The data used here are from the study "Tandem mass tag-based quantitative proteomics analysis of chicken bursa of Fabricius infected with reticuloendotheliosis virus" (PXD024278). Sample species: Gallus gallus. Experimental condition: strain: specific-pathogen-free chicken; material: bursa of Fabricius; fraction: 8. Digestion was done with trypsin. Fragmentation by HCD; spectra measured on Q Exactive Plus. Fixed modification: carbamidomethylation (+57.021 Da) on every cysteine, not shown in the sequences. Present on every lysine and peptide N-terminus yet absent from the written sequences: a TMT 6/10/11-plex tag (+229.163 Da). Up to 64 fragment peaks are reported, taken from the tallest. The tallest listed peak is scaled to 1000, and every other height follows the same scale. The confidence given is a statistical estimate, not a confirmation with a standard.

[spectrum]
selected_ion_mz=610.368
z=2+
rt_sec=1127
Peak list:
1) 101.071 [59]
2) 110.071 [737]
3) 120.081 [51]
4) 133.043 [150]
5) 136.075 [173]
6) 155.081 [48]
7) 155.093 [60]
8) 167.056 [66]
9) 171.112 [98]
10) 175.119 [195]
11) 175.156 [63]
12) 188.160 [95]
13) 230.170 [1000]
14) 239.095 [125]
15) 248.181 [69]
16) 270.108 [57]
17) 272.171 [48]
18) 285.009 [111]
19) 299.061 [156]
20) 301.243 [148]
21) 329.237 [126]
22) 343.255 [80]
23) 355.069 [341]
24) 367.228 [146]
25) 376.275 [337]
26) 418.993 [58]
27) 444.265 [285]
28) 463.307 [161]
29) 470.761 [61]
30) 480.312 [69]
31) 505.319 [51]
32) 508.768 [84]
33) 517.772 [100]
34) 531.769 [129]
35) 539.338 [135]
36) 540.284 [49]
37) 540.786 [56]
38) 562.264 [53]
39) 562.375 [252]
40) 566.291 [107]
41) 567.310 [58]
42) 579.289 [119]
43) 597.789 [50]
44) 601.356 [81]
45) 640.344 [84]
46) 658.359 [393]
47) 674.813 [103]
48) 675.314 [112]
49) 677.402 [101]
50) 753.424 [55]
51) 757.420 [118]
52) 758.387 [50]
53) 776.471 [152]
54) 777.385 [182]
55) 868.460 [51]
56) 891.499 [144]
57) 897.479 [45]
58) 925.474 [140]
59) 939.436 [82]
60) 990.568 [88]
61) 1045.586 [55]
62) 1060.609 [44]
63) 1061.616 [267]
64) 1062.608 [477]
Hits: {"VDVDVSK": "99%"}
PTMs: only the fixed ones
Chemical formula: C48[13C]8H96N10[15N]2O17
Monoisotopic mass: 1218.7225 Da
Cleavages seen: 6 of 6
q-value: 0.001
Source protein: RPA1 related single stranded DNA binding protein, X-linked (CXorf57, A0A8V0YFW3)
Protein's organism: Gallus gallus
Neutral mass: 1218.721 Da
Order taken from the database: none
Assigned peaks: 376.275 [y_1], 463.307 [y_2], 562.375 [y_3], 677.402 [y_4], 776.471 [y_5], 891.499 [y_6], 329.237 [b_1], 444.265 [b_2], 658.359 [b_4], 640.344 [b_4-H2O], 301.243 [a_1], 601.356 [parent-H2O++], 230.170 [tag ion]